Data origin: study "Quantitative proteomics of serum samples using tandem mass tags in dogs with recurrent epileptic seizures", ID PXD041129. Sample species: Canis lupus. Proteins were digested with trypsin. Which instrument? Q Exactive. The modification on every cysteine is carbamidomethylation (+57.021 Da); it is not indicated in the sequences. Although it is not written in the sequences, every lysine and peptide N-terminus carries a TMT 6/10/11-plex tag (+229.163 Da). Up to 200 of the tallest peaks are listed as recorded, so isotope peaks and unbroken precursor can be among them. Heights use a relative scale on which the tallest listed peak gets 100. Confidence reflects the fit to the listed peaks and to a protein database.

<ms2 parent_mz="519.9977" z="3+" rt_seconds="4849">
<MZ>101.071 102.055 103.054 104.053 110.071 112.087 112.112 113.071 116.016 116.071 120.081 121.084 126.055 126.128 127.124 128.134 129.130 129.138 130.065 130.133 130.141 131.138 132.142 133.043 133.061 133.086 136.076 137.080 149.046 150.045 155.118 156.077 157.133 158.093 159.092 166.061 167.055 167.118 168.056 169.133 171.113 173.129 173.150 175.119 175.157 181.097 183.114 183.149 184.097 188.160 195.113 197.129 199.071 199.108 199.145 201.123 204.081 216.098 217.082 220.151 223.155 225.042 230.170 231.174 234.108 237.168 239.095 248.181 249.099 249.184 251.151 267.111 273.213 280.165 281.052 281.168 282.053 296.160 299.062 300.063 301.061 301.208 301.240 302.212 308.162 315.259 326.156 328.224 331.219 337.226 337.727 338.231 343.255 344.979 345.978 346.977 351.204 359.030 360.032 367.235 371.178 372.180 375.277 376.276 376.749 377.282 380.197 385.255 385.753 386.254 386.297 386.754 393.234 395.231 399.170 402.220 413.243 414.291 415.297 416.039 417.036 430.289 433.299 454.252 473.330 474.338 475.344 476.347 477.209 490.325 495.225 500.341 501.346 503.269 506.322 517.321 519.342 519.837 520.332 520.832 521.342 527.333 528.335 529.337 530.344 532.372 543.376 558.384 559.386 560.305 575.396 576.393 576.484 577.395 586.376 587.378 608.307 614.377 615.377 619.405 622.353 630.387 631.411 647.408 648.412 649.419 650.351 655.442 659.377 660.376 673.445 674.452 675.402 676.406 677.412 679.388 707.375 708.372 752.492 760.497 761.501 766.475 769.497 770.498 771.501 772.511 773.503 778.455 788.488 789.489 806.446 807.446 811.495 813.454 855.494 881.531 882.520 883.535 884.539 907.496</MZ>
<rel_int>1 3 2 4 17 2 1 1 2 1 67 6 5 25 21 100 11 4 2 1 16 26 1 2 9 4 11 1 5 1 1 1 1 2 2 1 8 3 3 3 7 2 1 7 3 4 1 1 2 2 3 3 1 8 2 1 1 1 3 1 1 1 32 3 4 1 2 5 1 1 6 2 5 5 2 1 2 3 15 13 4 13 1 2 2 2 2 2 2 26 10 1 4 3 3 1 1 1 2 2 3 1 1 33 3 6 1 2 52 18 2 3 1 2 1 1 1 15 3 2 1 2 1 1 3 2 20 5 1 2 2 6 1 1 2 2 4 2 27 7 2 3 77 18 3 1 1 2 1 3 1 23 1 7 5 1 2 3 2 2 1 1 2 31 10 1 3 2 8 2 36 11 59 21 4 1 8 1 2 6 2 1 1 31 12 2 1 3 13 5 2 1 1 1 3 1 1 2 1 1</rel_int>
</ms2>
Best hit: ALNFIPPTVK
Confidence: 99%
Mods: only the fixed ones
Calculated monoisotopic mass: 1556.9696 Da
Bonds covered: 9 of 9
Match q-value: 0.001
Termini: one end was not made by the enzyme
Order not fixed by the main ion series: none
Fragment annotation: 128.134 [tag reporter], 528.335 [b3], 120.081 [immonium F], 675.402 [b4], 385.753 [y5++], 673.445 [y4], 376.276 [y1], 230.170 [tag ion], 647.408 [a4], 770.498 [y5], 337.226 [y4++], 131.138 [tag reporter], 126.128 [tag reporter], 576.393 [y3], 127.124 [tag reporter], 676.406 [b4 isotope], 475.344 [y2], 529.337 [b3 isotope], 386.254 [y5++ isotope], 130.141 [tag reporter], 414.291 [b2], 301.208 [b1], 788.488 [b5], 771.501 [y5 isotope], 129.130 [tag reporter], 674.452 [y4 isotope], 337.727 [y4++ isotope], 648.412 [a4 isotope], 199.108 [internal PT], 171.113 [internal PT-CO], 577.395 [y3 isotope], 377.282 [y1 isotope], 500.341 [a3], 760.497 [a5], 121.084 [immonium F isotope], 789.489 [b5 isotope], 273.213 [a1], 476.347 [y2 isotope], 677.412 [b4 2nd isotope], 181.097 [internal PT-H2O], 129.138 [tag reporter], 386.754 [y5++ 2nd isotope], 195.113 [internal PP], 296.160 [internal PPT], 231.174 [tag ion isotope], 530.344 [b3 2nd isotope], 167.118 [internal PP-CO], 376.749 [y5-H2O++], 415.297 [b2 isotope], 395.231 [internal PPTV], 386.297 [a2], 761.501 [a5 isotope], 328.224 [y4-H2O++], 173.129 [internal TV-CO], 772.511 [y5 2nd isotope], 558.384 [y3-H2O], 302.212 [b1 isotope], 752.492 [y5-H2O], 183.114 [internal TV-H2O], 649.419 [a4 2nd isotope], 338.231 [y4++ 2nd isotope], 201.123 [internal TV], 559.386 [y3-H2O isotope], 132.142 [tag reporter isotope], 501.346 [a3 isotope], 130.133 [tag reporter]